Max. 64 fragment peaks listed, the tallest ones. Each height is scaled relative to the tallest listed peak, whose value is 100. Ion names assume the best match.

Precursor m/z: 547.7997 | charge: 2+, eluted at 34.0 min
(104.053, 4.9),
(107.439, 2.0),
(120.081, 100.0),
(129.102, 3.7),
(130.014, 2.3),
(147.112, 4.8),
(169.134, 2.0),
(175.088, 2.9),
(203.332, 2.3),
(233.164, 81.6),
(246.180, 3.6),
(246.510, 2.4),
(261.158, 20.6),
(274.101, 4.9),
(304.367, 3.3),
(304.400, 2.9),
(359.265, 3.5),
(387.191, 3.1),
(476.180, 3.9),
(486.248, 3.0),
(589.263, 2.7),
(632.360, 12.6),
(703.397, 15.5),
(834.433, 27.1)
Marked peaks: no assignments
Leading candidate: not identified
Measured neutral mass: 1093.585 Da

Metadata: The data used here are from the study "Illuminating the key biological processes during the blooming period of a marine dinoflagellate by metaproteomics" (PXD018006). The sample was prepared from Prorocentrum donghaiense. Digestion: trypsin. The measurements used Q Exactive HF as the mass spectrometer and HCD for fragmentation.